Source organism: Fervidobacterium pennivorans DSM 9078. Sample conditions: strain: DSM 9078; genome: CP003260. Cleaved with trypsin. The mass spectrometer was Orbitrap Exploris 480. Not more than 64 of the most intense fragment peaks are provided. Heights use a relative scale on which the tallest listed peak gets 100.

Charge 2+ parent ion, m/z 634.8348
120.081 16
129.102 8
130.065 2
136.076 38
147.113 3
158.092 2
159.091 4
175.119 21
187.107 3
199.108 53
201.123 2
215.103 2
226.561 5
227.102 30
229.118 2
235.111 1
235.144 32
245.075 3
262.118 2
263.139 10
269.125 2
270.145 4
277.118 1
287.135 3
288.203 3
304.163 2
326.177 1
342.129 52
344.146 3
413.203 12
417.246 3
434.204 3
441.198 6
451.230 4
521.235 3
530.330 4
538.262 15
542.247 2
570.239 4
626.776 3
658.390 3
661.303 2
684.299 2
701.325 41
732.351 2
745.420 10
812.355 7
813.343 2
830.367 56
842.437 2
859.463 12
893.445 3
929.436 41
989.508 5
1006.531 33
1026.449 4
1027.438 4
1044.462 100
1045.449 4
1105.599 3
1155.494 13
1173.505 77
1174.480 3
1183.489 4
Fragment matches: 120.081 imm. F | 136.076 imm. Y | 235.144 a(2) | 263.139 b(2) | 288.203 y(2) | 417.246 y(3) | 530.330 y(4) | 658.390 y(5) | 745.420 y(6) | 842.437 y(7)-NH3 | 859.463 y(7) | 989.508 y(8)-NH3 | 1006.531 y(8) | 1105.599 y(9)
Peptide: YVFNSQIERL
Probability correct: 0.99
Elemental formula: C58H89N15O17
Share of listed intensity explained: 22%
Species: Fervidobacterium pennivorans
Measured neutral mass: 1267.655 Da
Order taken from the database: R9-L10